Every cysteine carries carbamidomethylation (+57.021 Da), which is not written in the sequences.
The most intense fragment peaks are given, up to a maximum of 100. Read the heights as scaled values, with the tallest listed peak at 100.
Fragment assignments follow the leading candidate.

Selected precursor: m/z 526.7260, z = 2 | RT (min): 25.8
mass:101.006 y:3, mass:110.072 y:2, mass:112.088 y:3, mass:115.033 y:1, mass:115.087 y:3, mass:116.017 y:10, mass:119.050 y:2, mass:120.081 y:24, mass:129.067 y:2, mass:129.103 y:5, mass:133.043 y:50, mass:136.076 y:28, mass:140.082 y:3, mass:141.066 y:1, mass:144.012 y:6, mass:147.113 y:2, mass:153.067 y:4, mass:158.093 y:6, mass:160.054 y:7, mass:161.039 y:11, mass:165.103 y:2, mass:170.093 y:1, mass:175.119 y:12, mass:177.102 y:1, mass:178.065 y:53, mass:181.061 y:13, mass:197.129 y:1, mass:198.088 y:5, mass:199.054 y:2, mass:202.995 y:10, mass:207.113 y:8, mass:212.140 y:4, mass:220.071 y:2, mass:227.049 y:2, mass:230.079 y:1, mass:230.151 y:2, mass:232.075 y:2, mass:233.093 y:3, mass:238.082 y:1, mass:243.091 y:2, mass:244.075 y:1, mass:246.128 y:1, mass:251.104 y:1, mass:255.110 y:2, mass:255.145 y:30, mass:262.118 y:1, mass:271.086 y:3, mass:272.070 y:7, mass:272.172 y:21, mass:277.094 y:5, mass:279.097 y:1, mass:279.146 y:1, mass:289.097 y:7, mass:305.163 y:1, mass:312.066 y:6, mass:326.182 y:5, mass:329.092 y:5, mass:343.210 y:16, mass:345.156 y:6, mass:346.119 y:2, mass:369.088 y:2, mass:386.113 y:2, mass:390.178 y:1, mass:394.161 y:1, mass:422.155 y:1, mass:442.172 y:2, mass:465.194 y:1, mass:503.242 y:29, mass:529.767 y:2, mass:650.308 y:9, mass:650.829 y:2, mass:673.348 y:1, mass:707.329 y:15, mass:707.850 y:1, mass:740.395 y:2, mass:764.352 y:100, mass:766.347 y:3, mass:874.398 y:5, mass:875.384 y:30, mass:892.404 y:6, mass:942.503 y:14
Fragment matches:
112.088: immonium R-NH3
120.081: immonium F
133.043: a1
158.093: y1-NH3
175.119: y1
232.075: internal CA
255.145: y2-NH3
262.118: internal GGF
271.086: b2-H2O
272.070: b2-NH3
272.172: y2
289.097: b2
326.182: y3-NH3
329.092: b3-NH3
343.210: y3
346.119: b3
386.113: b4-NH3
390.178: internal QGGF
503.242: y4
650.308: y5
707.329: y6
764.352: y7
875.384: y8-NH3
892.404: y8
Proposed peptide: CQGGFCAPR, probability 99%
Modifications: only the fixed ones
Elemental formula: C42H65N15O13S2
Calculated monoisotopic mass: 1051.4328 Da
Error: +4.4 ppm
Explained intensity: 59%
Bond coverage: 8 of 8
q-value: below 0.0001
Source protein: FAD dependent oxidoreductase (FUT82_04420, A0A0B7GTD3)

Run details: Recorded for this sample: material: cell pellet. The sample was digested using trypsin. Instrument = Q Exactive.